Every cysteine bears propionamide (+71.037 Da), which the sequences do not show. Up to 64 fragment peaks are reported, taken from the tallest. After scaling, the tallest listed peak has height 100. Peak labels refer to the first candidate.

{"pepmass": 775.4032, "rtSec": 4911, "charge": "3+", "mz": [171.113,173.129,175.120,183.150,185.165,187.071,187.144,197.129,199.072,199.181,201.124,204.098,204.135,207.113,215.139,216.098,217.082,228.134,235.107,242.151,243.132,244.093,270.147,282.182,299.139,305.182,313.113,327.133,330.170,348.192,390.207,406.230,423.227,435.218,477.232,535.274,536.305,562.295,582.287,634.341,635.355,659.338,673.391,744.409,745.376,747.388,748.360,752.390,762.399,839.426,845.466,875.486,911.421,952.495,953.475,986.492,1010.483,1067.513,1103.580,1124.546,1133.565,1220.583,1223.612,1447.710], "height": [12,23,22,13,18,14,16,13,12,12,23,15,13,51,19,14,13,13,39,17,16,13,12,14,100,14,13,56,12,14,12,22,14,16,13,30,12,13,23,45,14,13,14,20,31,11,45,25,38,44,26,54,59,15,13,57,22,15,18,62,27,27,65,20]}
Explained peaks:
* 204.14 = y2
* 305.18 = y3
* 406.23 = y4
* 535.27 = y5
* 634.34 = y6
* 762.40 = y7
* 875.49 = y8
* 1103.58 = y10
* 1447.71 = y13
* 235.11 = b2
* 348.19 = b3
* 477.23 = b4
* 745.38 = y7-17
* 659.34 = b6-18
* 207.11 = a2
Top candidate: SFLESLTVNTEN(deam)LLQVETTGK
Reliability: tentative, 60%
Runners-up: SFLESLTVN(deam)TENLLQVETTGK (doubtful, 20%); SFLESLTVNTENLLQVETTGK as its M+1 isotope (doubtful, 15%)
Observed mass: 2323.188 Da

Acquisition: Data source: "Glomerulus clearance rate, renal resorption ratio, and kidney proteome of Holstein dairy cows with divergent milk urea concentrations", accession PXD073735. The sample derives from Bos taurus. The sample: strain: German Holstein; material: kidney cortex and medulla; medium: total mixed ration, 15% crude protein. The digesting enzyme was trypsin. Source instrument: Q Exactive HF.